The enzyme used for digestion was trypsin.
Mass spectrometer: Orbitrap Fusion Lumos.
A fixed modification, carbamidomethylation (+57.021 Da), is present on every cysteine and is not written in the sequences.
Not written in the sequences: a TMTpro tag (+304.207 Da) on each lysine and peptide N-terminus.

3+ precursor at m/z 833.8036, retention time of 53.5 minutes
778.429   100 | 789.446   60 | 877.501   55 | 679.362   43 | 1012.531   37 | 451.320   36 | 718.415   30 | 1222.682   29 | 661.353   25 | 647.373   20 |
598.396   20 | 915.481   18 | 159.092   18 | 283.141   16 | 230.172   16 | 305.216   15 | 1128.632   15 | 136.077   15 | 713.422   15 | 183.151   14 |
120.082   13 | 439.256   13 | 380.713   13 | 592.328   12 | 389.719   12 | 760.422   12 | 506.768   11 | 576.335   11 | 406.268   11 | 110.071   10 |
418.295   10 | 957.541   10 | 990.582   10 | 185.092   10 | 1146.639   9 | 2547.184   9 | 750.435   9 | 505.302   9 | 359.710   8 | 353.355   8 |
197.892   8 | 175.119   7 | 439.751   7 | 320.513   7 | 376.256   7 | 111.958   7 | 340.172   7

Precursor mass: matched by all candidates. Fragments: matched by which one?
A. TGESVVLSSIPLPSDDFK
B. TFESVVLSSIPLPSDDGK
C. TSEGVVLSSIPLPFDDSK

A: TGESVVLSSIPLPSDDFK. b and y ion matches: 13 for A, 2 for B and 10 for C.

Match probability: 0.99
Annotation: {"F immonium": 120.082, "int. PS": 185.092, "cleaved tag": 305.216, "b1": 406.268, "y1": 451.320, "y6++": 506.768, "b3": 592.328, "y2": 598.396, "b4-H2O": 661.353, "b4": 679.362, "y3": 713.422, "a5": 750.435, "b5-H2O": 760.422, "b5": 778.429, "b6": 877.501, "y5": 915.481, "b7": 990.582, "y6": 1012.531, "b9-H2O": 1146.639, "y8": 1222.682}